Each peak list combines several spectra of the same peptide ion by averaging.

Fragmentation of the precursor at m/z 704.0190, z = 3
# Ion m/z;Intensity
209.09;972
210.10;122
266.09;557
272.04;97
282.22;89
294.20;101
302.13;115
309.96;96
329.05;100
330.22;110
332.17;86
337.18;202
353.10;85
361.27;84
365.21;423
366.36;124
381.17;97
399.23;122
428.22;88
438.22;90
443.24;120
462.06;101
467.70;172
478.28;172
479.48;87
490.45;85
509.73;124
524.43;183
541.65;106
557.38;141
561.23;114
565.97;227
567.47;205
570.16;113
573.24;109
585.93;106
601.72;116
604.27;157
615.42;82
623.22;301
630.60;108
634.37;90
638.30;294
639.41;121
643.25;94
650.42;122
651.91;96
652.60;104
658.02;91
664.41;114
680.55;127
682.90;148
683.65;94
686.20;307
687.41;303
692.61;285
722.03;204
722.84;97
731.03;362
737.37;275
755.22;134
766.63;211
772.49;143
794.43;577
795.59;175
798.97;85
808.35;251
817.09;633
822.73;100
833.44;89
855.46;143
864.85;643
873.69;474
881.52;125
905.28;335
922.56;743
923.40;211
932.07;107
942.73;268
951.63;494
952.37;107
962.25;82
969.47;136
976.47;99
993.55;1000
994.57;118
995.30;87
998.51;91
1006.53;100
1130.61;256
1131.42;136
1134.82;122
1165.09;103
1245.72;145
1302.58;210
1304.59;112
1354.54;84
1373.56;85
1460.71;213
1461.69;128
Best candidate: AHGVITASAGN[+0.9840]HAQGVAFSSAR (very high, 99%)
Modifications: deamidation on N11
Formula: C89H140N30O30
Theoretical neutral mass: 2109.0352 Da
From protein: L-threonine dehydratase biosynthetic IlvA (ilvA, P04968)
Location: 79-100
Species: Escherichia coli
Explained peaks:
  638.30 y6+
  794.43 y8+
  922.56 y9+
  993.55 y10+
  1130.61 y11+
  565.97 y11++
  623.22 y12++
  1302.58 y13+
  651.91 y13++
  1460.71 y15+
  731.03 y15++
  766.63 y16++
  817.09 y17++
  873.69 y18++
  951.63 y20++
  209.09 b2+
  266.09 b3+
  365.21 b4+
  478.28 b5+
  772.49 b17++
  976.47 y10-NH3+
  585.93 b13-H2O++
  337.18 a4+
  737.37 y7+ or b8+
  1373.56 y14+ or b15+
  366.36 b4+ isotope
  639.41 y6+ isotope
  795.59 y8+ isotope
  923.40 y9+ isotope
  994.57 y10+ isotope
  1131.42 y11+ isotope
  1461.69 y15+ isotope

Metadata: Taxonomy: Escherichia coli. Precursors were fragmented using HCD. The fragment scans are low resolution (about ±0.5 m/z).